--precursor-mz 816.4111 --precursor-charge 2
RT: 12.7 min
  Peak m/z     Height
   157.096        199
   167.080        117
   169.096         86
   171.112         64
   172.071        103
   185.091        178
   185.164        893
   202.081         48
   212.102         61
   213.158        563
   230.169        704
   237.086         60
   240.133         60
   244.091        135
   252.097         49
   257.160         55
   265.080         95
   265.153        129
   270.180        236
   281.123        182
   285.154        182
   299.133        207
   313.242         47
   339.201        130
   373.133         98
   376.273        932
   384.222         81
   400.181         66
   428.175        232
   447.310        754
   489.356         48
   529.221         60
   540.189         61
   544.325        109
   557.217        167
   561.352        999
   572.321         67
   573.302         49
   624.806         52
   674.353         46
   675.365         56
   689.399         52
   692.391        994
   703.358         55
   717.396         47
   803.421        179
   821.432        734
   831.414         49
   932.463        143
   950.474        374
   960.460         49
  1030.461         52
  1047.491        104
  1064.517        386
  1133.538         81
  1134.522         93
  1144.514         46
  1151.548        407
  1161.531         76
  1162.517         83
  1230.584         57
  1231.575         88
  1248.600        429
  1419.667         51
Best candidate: VLGNPSNEEMNAK[+229.1629]
Match confidence: 0.99
Modified residues: a TMT 6/10/11-plex tag on K13; Calculated mass: 1630.8188 Da; Precursor error: -6.8 ppm; Share of listed intensity explained: 88%; Cleavages seen: 11 of 12; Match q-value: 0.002; Measured neutral mass: 1630.808 Da
Peaks accounted for: internal-PS-CO (157.096); internal-PS-H2O (167.080); internal-LG (171.112); internal-GN (172.071); internal-PS (185.091); a2 (185.164); internal-SN (202.081); internal-NP (212.102); b2 (213.158); tag ion (230.169); internal-NE (244.091); b3 (270.180); internal-NPS-H2O (281.123); internal-LGN (285.154); internal-NPS (299.133); internal-NEE (373.133); y1 (376.273); b4 (384.222); internal-PSNE (428.175); y2 (447.310); y3-NH3 (544.325); internal-PSNEE (557.217); y3 (561.352); y9^2 (624.806); y4-NH3 (675.365); y4 (692.391); y5-H2O (803.421); y5 (821.432); y6-H2O (932.463); y6 (950.474); y7-NH3 (1047.491); y7 (1064.517); y8-H2O (1133.538); y8-NH3 (1134.522); y8 (1151.548); y9-H2O (1230.584); y9-NH3 (1231.575); y9 (1248.600); y11 (1419.667)

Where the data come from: The digestion used trypsin. The fragmentation method was HCD.